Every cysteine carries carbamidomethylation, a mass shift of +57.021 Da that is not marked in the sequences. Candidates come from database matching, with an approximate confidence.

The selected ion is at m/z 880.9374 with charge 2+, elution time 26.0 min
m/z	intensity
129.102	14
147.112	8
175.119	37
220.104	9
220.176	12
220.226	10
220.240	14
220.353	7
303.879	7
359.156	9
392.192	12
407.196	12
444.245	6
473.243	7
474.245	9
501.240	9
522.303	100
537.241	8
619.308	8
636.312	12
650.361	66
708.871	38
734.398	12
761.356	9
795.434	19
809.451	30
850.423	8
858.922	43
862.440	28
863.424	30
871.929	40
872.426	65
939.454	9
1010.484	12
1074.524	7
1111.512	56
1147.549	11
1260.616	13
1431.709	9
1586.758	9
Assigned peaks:
mz,ion
650.361,y6
872.426,precursor-NH3++
1111.512,b10
871.929,precursor-H2O++
708.871,y13++
175.119,y1
1010.484,y10
1147.549,y11
501.240,b4
939.454,y9
1586.758,b15
473.243,a4
First choice: TQDRLHASSDAFSGLR
Estimated confidence: strong, 90%
Molecular formula: C73H117N25O26
Calculated monoisotopic mass: 1759.8602 Da
Backbone bonds with an ion: 7 of 15
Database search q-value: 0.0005
Protein: Coiled-coil domain-containing protein 141 (CCDC141, Q6ZP82)
Protein positions: 1358-1373
Precursor neutral mass: 1759.860 Da

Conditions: The sample was taken from Homo sapiens. Recorded for this sample: material: right atrium biopsy; clinical group: mitral valve regurgitation; fraction: 10. Proteolysis: trypsin. How were the spectra acquired? On Q Exactive, using HCD.